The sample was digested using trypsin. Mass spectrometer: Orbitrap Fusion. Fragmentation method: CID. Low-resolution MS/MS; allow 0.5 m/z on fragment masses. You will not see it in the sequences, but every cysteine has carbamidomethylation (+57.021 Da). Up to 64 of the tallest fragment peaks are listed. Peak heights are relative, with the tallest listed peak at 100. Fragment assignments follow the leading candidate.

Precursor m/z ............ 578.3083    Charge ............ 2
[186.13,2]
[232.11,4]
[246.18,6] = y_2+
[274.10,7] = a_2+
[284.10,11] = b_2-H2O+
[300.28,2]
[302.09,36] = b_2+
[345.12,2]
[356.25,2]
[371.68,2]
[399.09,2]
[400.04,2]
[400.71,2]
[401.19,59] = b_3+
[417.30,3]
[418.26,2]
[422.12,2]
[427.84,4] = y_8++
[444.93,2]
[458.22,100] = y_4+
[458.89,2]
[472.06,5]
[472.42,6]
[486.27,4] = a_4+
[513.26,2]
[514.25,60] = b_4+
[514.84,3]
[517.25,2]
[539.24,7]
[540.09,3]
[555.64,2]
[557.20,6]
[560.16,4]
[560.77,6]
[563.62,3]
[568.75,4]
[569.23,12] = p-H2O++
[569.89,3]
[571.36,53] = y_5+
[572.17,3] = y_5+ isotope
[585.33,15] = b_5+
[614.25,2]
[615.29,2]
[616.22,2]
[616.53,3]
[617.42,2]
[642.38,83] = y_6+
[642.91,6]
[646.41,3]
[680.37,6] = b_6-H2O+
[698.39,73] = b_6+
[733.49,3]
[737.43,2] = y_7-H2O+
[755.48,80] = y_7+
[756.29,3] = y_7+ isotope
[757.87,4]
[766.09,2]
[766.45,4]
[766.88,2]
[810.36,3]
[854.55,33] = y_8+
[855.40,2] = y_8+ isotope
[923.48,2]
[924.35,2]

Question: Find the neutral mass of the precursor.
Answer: It is 1154.602 Da, since (m/z − 1.00728) × 2 gives that value.

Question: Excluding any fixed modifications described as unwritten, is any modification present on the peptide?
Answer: No modification to report.

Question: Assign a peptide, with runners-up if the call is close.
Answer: DWVIALPDAR, firm

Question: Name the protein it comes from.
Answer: enoyl-[acyl-carrier-protein] reductase (AB1Y20_017248, A0AB34JLX0), residues 310 to 319 (not unique: other genes encoding it, 1).

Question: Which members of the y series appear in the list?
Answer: y2, y4, y5, y6, y7 and y8.

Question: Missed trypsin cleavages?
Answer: Count: 0.

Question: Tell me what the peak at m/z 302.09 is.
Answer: The peak at m/z 302.09 is assigned to b_2+, which represents the first 2 residues (DW), charge 1+.